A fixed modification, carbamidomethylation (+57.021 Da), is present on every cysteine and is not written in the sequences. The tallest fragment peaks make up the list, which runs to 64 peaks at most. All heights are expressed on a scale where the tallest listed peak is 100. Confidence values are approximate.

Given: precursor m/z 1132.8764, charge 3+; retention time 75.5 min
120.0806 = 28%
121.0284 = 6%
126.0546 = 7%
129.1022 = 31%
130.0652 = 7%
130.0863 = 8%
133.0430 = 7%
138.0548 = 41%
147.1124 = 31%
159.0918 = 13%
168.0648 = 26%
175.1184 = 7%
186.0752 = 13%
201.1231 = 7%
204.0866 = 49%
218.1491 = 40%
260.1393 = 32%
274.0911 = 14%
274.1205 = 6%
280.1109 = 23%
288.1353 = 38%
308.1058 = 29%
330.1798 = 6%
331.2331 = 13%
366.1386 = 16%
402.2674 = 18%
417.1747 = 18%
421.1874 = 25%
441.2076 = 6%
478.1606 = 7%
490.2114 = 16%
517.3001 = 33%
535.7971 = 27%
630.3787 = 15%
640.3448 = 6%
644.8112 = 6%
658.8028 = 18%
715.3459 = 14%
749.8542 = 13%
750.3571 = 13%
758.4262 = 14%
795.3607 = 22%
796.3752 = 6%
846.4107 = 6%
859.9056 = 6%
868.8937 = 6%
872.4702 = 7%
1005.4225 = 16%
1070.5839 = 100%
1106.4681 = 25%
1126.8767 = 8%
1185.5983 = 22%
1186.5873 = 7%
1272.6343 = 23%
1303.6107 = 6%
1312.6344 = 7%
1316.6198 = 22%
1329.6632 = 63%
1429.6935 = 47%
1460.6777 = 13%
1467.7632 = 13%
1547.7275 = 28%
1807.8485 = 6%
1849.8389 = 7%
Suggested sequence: TWEESDTRTPLICFLSMGSDPTNQIDALAK
P(correct): 0.99
Calculated mass: 3395.6014 Da
Intensity explained: 76%
Cleavages seen: 22 of 29
Protein: Dynein axonemal heavy chain 8 (DNAH8, Q96JB1)
Protein's organism: Homo sapiens
Measured neutral mass: 3395.607 Da
Peak labels: 147.1124 y_1, 218.1491 y_2, 331.2331 y_3, 402.2674 y_4, 517.3001 y_5, 630.3787 y_6, 758.4262 y_7, 872.4702 y_8, 1070.5839 y_10, 535.7971 y_10++, 1185.5983 y_11, 1272.6343 y_12, 1329.6632 y_13, 1460.6777 y_14, 1547.7275 y_15, 1807.8485 y_17, 288.1353 b_2, 417.1747 b_3, 1005.4225 b_8, 1106.4681 b_9, 1316.6198 b_11, 658.8028 b_11++, 1429.6935 b_12, 715.3459 b_12++, 795.3607 b_13++, 868.8937 b_14++, 1849.8389 b_15, 129.1022 y_1-H2O, 130.0863 y_1-NH3, 201.1231 y_2-NH3, 1312.6344 y_13-NH3, 859.9056 b_14-H2O++, 260.1393 a_2, 1126.8767 precursor-H2O+++, 274.1205 int. IC, 280.1109 int. CF-CO, 308.1058 int. CF, 421.1874 int. ICF, 441.2076 int. PTNQ, 120.0806 immonium F, 133.0430 immonium C(cam), 159.0918 immonium W

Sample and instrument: Sampled organism(s): Homo sapiens. Proteins were proteolysed with trypsin. Fragment ions were generated by HCD.